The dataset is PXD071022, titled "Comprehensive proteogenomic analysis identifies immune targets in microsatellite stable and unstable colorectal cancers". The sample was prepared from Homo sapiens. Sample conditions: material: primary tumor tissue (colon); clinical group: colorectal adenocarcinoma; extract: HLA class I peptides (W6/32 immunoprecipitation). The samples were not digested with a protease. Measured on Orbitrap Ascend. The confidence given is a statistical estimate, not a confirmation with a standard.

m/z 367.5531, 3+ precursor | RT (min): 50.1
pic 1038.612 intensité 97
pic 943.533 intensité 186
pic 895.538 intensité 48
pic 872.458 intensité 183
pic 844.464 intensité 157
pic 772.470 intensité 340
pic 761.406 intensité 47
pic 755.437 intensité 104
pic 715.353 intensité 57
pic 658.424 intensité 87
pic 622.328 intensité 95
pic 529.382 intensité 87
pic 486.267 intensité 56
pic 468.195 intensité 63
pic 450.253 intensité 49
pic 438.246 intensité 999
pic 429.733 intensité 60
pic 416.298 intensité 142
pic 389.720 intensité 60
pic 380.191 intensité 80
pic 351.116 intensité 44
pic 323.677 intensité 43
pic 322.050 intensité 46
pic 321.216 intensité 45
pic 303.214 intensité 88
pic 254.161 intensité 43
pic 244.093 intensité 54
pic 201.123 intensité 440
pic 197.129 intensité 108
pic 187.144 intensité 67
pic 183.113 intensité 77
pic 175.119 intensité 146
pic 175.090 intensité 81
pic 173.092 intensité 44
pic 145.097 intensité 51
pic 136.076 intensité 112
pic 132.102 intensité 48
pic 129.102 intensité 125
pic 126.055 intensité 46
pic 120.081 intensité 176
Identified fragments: 175.119 [y1]; 303.214 [y2]; 416.298 [y3]; 529.382 [y4]; 658.424 [y5]; 755.437 [y6-NH3]; 772.470 [y6]
Best match: NTINEIIKR (high)
Modifications: none
Molecular formula: C47H85N15O15
Precursor error: +2.3 ppm
Matched intensity: 20%
Bond coverage: 6 of 8
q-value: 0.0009
Species: Homo sapiens
Order not fixed by the main ion series: N1-I3